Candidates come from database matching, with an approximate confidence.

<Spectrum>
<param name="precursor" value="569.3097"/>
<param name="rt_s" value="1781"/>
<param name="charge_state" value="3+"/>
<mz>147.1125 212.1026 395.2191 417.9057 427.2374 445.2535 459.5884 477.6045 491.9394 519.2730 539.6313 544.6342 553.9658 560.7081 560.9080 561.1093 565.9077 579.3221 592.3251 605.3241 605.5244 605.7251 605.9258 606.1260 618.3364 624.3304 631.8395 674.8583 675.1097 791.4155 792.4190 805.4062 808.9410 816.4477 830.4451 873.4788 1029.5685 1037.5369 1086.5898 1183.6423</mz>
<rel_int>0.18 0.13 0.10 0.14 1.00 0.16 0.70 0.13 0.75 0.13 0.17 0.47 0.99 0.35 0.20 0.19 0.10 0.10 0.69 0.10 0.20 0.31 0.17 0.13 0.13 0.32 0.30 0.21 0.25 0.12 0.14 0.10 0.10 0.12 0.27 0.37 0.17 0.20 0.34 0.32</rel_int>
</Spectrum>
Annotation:
592.3251 → y12++
873.4788 → y8+
1086.5898 → y11+
1183.6423 → y12+
147.1125 → y1+
1029.5685 → y10+
212.1026 → int. PGG
Best candidate: AAPPWPGGVSVRTGPEK (85%)
Molecular formula: C77H120N22O22
Calculated monoisotopic mass: 1704.8948 Da
Precursor error: +7.3 ppm
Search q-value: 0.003
Source protein: Rab-like protein 6 (RABL6, Q3YEC7)
Location: 516-532
Measured neutral mass: 1704.907 Da

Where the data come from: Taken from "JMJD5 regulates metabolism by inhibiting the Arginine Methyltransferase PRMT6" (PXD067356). The study covers Homo sapiens and Mus musculus. Experimental condition: genotype: JMJD5 wild type. Protein cleavage by trypsin. Instrument: Orbitrap Fusion Lumos (fragmentation by HCD).